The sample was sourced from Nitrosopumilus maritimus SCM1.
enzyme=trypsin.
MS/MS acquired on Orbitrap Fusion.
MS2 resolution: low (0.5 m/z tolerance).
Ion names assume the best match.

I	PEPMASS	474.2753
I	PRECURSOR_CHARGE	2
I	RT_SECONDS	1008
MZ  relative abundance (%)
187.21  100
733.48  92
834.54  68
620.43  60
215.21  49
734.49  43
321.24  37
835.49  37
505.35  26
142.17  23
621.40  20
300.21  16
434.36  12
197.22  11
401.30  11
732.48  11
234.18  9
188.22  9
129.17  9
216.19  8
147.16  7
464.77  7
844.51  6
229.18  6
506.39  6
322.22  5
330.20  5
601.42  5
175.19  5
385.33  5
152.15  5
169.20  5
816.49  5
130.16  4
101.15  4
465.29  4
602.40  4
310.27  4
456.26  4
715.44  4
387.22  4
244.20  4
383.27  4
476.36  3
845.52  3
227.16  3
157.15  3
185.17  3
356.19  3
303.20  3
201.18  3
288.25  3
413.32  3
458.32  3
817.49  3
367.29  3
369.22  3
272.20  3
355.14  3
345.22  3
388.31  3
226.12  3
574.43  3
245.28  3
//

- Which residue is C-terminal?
  K, that is, lysine.

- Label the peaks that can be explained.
  129.17  y1-H2O
147.16  y1
187.21  a2
197.22  b2-H2O
215.21  b2
234.18  y2
300.21  a3
303.20  y3-H2O
310.27  b3-H2O
321.24  y3
367.29  y7++
434.36  y4
505.35  y5
506.39  y5 13C
620.43  y6
621.40  y6 13C
715.44  y7-H2O
733.48  y7
734.49  y7 13C
816.49  y8-H2O
834.54  y8
835.49  y8 13C

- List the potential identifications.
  {"ITIDAISSK": 0.99}

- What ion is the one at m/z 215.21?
  m/z 215.21: b2, the first 2 residues (IT), charge 1+.

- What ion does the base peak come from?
  The ion a2 gives the peak at m/z 187.21; it corresponds to the first 2 residues (IT), charge 1+, minus CO.

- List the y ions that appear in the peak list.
  y1, y2, y3, y4, y5, y6, y7 and y8.

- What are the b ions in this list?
  b2.